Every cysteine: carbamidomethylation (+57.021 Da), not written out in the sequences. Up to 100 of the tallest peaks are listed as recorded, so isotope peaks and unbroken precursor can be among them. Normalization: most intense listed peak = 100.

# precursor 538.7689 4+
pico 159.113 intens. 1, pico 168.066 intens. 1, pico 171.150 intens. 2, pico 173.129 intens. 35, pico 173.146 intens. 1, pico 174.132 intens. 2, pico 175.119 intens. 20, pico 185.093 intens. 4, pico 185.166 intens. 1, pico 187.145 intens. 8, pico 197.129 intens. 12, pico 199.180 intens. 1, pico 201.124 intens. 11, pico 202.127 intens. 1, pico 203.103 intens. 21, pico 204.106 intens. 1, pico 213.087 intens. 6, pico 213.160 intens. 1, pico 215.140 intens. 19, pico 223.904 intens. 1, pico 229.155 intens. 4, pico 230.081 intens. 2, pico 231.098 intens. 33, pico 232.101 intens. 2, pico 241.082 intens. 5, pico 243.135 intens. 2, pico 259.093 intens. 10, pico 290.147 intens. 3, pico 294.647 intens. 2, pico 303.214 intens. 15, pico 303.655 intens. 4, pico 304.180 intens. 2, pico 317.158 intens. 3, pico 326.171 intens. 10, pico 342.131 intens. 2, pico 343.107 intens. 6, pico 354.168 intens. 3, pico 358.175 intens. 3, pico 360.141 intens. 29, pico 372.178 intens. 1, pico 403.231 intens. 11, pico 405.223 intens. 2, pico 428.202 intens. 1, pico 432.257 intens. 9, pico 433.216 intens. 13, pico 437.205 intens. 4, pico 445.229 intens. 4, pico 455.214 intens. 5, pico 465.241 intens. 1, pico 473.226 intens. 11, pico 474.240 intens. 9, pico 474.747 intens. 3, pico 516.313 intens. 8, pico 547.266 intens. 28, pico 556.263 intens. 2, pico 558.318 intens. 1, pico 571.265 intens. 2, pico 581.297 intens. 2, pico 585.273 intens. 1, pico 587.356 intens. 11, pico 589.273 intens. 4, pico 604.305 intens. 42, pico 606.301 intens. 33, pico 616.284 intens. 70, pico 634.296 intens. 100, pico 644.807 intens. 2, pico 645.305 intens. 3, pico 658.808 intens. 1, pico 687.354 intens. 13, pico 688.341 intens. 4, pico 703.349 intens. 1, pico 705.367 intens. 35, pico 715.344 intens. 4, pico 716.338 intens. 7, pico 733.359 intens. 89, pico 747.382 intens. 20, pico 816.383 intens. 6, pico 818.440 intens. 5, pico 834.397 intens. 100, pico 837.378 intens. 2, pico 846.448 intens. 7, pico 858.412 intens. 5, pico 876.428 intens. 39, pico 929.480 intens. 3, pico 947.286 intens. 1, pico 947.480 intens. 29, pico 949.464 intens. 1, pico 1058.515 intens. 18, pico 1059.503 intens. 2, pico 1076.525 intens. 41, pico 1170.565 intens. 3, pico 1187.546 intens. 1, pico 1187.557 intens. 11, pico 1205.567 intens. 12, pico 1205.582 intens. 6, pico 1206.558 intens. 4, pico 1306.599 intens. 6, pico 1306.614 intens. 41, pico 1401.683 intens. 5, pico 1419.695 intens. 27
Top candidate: RFENSVITEEITEGDEKR [confident]
Molecular formula: C90H146N26O35; Precursor mass error: +1.0 ppm; Intensity explained: 71%; Backbone bonds with an ion: 13 of 17; Protein match: Biotin carboxylase (SMACR_09567, A0A8S8ZG96); Location: 1693-1710; Taxon: Sordaria macrospora; Neutral mass: 2151.046 Da; Order not shown by the fragments: R1-F2, T12-E13, G14-D15
Identified fragments:
- 834.397: y7
- 634.296: b5
- 733.359: b6
- 616.284: b5-H2O
- 604.305: y5
- 1306.614: y11
- 1076.525: precursor++
- 705.367: a6
- 606.301: a5
- 231.098: int TE
- 360.141: int TEE
- 547.266: b4
- 203.103: int TE-CO
- 175.119: y1
- 215.140: int IT
- 303.214: y2
- 433.216: b3
- 197.129: int IT-H2O
- 1205.567: y10
- 473.226: int ITEE
- 259.093: int EE
- 432.257: y3
- 474.240: y8++
- 187.145: int IT-CO
- 716.338: b6-NH3
- 846.448: b7
- 213.087: int TE-H2O
- 1205.582: b10
- 816.383: y7-H2O
- 241.082: int EE-H2O
- 354.168: int EEI-H2O
- 929.480: b8-H2O
- 645.305: y11-H2O++ iso1
- 405.223: a3
- 1059.503: b9-NH3
- 243.135: int EI
- 644.807: y11-H2O++
- 304.180: b2
- 342.131: int TEE-H2O
- 232.101: int TE iso1
- 185.166: int VI-CO
- 204.106: int TE-CO iso1
- 213.160: int VI
- 372.178: int EEI

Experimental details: The sample was obtained from Sordaria macrospora. Conditions of this sample: material: mycelium; medium: Sordaria Westergaard's medium with 50 nM biotin and 40 mg/L arginine; time: 4 days growth; treatment: biotin boost 10 µM, 30 min; extract: biotin affinity purification (Strep-Tactin). Peptides were generated by digestion with trypsin. These spectra were measured on Q Exactive HF. The software merged each recognised isotope cluster into one peak at charge 1.